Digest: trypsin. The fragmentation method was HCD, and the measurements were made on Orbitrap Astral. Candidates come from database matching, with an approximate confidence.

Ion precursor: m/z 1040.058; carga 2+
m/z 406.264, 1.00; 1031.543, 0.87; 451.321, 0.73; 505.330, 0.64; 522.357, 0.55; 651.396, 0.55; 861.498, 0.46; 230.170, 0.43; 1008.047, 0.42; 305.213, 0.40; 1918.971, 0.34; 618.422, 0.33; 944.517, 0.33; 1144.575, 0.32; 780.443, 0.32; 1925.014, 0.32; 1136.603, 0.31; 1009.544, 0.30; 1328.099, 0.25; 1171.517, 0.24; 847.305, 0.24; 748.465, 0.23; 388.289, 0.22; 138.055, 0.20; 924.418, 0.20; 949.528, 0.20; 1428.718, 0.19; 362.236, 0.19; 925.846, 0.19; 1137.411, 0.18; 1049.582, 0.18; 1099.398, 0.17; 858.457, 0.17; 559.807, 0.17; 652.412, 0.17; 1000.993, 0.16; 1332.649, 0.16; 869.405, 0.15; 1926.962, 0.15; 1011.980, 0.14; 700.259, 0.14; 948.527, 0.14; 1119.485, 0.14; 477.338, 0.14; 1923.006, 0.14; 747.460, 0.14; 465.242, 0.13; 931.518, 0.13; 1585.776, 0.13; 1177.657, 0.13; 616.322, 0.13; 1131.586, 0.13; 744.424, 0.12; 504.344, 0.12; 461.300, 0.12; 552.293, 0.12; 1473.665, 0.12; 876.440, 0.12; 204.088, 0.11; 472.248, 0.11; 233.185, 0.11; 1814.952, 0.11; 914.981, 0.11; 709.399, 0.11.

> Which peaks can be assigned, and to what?
451.321: y1 +K(tmtpro), 522.357: y2 +A, 651.396: y3 +E, 780.443: y4 +E, 1131.586: y7 +TSY, 1332.649: y9 +NS, 406.264: b1 +(tmtpro)-T, 505.330: b2 +V, 618.422: b3 +L, 747.460: b4 +E, 861.498: b5 +N, 948.527: b6 +S, 1049.582: b7 +T, 1136.603: b8 +S, 1428.718: b10 +YE, 504.344: y2-H2O, 931.518: b6-NH3, 477.338: a2, 1031.543: precursor-NH3(2+), 305.213: cleaved tag

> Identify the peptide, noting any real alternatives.
1. (tmtpro)-TVLENSTSYEEAK(tmtpro), probability 0.99

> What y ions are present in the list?
y1, y2, y3, y4, y7 and y9.

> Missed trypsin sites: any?
Zero.

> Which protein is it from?
Acid ceramidase (ASAH1, Q13510), residues 255 to 267.